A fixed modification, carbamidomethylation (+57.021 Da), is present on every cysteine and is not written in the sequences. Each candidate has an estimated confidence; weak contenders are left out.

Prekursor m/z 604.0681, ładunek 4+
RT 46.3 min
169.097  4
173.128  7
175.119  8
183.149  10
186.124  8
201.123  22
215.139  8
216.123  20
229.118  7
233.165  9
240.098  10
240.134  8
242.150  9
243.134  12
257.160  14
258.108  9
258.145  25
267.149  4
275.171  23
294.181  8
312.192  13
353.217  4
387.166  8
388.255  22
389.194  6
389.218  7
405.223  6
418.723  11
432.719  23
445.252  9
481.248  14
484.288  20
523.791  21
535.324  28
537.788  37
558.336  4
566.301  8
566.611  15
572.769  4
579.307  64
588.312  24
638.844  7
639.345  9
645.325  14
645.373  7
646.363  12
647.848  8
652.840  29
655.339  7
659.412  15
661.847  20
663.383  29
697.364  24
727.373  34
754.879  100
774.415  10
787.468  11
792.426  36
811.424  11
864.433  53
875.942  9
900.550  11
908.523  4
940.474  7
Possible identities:
#1 RVLDQDHPLTFADLEQFLQK | almost certain
Molecular formula: C109H169N29O33
Theoretical neutral mass: 2412.2438 Da
Mass error: -0.2 ppm
Cleavages seen: 14 of 19
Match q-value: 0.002
Protein: Glycoprotease family (COPRO5265_0632, B5Y890)
Residues: 138-157
Organism: Coprothermobacter proteolyticus
Measured neutral mass: 2412.243 Da
Peptide ends: one end was not made by the enzyme
Residues whose order the peaks leave open: R1-D4, Q5-D6, Q19-K20
Fragment annotation:
275.171 → y2
388.255 → y3
535.324 → y4
663.383 → y5
792.426 → y6
484.288 → b4
727.373 → b6
864.433 → b7
432.719 → b7^2
481.248 → b8^2
537.788 → b9^2
588.312 → b10^2
661.847 → b11^2
697.364 → b12^2
754.879 → b13^2
811.424 → b14^2
875.942 → b15^2
257.160 → y2-H2O
258.145 → y2-NH3
774.415 → y6-H2O
579.307 → b10-H2O^2
652.840 → b11-H2O^2
201.123 → internal LD-CO
215.139 → internal LT
229.118 → internal LD
240.098 → internal EQ-H2O
242.150 → internal LQ
243.134 → internal LE
258.108 → internal EQ
294.181 → internal PLT-H2O
312.192 → internal PLT
389.218 → internal QFL
645.325 → internal PLTFAD

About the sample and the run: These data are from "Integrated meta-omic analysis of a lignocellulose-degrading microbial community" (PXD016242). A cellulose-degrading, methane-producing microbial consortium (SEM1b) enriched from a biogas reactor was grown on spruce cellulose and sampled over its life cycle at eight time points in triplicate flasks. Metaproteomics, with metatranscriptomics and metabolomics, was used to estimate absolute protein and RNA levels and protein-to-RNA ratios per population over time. The sample: organism: SEM1b microbial consortium (Ruminiclostridium thermocellum, Coprothermobacter proteolyticus, Methanothermobacter thermautotrophicus and others); material: cells from culture; medium: spruce cellulose medium; time: 13 h. enzyme=trypsin. Mass spectrometer Q Exactive, fragmentation HCD.